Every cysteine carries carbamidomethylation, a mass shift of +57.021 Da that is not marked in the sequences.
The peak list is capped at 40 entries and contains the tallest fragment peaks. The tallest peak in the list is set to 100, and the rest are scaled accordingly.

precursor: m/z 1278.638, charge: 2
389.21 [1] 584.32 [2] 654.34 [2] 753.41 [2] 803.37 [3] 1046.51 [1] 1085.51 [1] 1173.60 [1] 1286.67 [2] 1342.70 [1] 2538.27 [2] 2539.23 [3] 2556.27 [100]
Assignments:
* 389.21 = y3+
* 654.34 = b7+
* 753.41 = b8+
* 803.37 = y7+
* 1173.60 = y11+
* 1286.67 = y12+
* 2556.27 = precursor+
Rank 1: VPVTADAVCQTQLGTVINNADDVR (0.90)
Modified residues: only the fixed ones
Chemical formula: C106H178N32O39S
Matched intensity: 92%
Taxon: Caulobacter vibrioides

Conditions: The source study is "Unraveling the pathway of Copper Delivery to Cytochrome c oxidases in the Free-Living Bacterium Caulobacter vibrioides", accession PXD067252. The sample is from Caulobacter vibrioides NA1000. Recorded for this sample: strain: NA1000; material: whole cells. For digestion, trypsin was used. The peptides were measured on timsTOF Pro.